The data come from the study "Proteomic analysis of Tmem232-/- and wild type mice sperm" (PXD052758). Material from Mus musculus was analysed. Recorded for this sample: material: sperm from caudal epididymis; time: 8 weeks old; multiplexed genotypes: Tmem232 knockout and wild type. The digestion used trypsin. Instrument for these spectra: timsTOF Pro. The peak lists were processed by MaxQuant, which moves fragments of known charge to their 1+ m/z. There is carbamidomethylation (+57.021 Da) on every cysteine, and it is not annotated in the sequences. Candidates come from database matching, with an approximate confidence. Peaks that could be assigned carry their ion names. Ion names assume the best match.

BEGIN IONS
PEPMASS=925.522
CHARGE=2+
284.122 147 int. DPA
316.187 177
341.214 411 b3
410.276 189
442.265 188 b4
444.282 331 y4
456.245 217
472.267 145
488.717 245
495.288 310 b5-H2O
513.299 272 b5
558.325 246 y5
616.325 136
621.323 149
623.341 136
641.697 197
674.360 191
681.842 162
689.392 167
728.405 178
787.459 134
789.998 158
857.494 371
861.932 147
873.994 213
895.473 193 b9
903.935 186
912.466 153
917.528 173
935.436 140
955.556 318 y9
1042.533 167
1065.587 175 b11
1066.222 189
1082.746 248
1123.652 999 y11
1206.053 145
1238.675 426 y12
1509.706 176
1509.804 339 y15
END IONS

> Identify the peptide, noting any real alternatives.
#1 NILTAVDPAVANLNPSLK - 0.99